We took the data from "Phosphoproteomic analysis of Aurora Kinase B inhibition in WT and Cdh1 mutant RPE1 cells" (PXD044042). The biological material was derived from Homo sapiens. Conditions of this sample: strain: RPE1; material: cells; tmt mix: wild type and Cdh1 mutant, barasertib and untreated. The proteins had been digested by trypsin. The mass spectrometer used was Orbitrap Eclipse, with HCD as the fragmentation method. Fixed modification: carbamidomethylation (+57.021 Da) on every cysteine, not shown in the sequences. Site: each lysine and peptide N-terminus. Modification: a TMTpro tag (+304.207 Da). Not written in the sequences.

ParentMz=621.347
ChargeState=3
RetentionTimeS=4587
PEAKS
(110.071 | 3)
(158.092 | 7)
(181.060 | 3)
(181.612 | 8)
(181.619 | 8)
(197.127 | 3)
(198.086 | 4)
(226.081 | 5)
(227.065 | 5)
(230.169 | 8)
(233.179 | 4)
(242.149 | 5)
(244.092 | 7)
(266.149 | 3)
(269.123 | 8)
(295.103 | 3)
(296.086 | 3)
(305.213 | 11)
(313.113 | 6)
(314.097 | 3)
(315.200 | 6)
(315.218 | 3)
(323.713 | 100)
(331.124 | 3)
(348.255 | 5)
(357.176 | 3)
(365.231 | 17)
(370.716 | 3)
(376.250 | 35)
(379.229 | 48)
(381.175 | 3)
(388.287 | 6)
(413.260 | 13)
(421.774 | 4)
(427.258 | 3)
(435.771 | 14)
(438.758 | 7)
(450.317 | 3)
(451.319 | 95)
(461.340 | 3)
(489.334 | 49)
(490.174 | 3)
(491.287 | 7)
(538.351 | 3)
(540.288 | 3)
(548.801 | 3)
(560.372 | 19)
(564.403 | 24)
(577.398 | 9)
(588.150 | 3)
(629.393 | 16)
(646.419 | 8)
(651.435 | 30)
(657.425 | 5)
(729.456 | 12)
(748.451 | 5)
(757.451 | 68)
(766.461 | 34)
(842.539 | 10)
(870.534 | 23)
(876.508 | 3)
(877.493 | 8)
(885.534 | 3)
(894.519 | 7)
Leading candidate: ALAS[+79.9663]QLQDSLK
Reliability: very strong, 99%
Other candidates: none
Elemental formula: C66[13C]14H139N16[15N]4O27P
Theoretical neutral mass: 1861.0207 Da
Matched intensity: 56%
Protein's organism: Homo sapiens
Neutral mass: 1861.019 Da
Order not fixed by the main ion series: S4-L6
Fragment assignments: 451.319 y(1)+, 564.403 y(2)+, 651.435 y(3)+, 766.461 y(4)+, 894.519 y(5)+, 376.250 b(1)+, 489.334 b(2)+, 560.372 b(3)+, 748.451 y(4)-H2O+, 876.508 y(5)-H2O+, 877.493 y(5)-NH3+, 438.758 y(5)-H2O++, 629.393 b(4)-H3PO4+, 757.451 b(5)-H3PO4+, 870.534 b(6)-H3PO4+, 348.255 a(1)+, 461.340 a(2)+, 242.149 int(QL), 244.092 int(QD), 313.113 int(QDS-H2O), 331.124 int(QDS), 357.176 int(LQD), 305.213 cleaved tag